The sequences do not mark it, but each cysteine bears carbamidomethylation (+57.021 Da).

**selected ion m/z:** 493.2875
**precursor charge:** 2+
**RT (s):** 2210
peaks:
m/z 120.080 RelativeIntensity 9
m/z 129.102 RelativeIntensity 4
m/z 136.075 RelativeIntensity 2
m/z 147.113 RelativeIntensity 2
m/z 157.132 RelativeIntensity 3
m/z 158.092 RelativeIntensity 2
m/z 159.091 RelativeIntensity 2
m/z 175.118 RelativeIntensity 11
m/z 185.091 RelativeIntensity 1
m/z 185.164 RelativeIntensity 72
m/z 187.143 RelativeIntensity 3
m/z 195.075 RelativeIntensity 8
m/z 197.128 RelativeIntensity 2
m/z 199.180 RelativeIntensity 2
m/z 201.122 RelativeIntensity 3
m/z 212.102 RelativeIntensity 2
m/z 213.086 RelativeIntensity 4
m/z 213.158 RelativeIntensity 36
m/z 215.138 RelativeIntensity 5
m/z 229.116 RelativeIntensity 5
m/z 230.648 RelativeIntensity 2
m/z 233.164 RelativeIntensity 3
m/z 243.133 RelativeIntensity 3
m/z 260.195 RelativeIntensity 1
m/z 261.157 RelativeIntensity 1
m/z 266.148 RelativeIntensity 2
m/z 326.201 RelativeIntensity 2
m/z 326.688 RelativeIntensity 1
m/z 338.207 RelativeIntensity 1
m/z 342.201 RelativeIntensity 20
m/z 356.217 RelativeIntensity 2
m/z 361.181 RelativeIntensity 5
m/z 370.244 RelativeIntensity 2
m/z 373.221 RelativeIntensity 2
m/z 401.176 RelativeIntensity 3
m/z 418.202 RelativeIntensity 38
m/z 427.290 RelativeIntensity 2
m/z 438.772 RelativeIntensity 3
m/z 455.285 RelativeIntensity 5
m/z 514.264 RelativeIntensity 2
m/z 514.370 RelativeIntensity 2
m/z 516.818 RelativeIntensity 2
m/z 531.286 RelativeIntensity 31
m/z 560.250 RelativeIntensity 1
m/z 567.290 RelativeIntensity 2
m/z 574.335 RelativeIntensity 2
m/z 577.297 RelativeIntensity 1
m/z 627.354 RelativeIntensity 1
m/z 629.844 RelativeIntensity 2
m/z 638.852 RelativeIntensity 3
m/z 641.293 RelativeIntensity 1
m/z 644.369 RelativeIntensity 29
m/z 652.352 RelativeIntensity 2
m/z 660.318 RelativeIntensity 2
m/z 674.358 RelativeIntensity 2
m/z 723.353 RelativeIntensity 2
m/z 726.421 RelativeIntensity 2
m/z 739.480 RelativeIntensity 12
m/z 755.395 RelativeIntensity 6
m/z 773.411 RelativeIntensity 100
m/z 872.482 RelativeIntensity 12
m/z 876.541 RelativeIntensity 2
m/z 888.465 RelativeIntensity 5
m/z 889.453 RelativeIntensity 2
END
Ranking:
1) LVELLGGER | confident, 99%
Formula: C43H76N12O14; Precursor mass error: +0.1 ppm; Backbone bonds with an ion: 7 of 8; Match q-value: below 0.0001; Source protein: E3 ubiquitin-protein ligase hecd-1 (hecd-1, V6CLA2); Protein positions: 1790-1798; Organism: Caenorhabditis elegans; Order taken from the database: G7-E8
Peak identities: 158.092 is y1-NH3 | 175.118 is y1 | 185.164 is a2 | 201.122 is internal-VE-CO | 213.158 is b2 | 215.138 is internal-EL-CO | 229.116 is internal-VE | 243.133 is internal-EL | 266.148 is y5++ | 338.207 is internal-ELL-H2O | 342.201 is b3 | 356.217 is internal-ELL | 361.181 is y3 | 401.176 is y4-NH3 | 418.202 is y4 | 427.290 is a4 | 455.285 is b4 | 514.264 is y5-NH3 | 531.286 is y5 | 644.369 is y6 | 755.395 is y7-H2O | 773.411 is y7 | 872.482 is y8

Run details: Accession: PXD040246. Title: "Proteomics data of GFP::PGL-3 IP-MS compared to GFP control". The origin of the sample is Caenorhabditis elegans. The sample: material: embryos; treatment: heat stress (26 °C); extract: GFP-Trap immunoprecipitation. The enzyme used for digestion was trypsin. Tandem mass spectra were obtained on Orbitrap Exploris 480 by means of HCD fragmentation.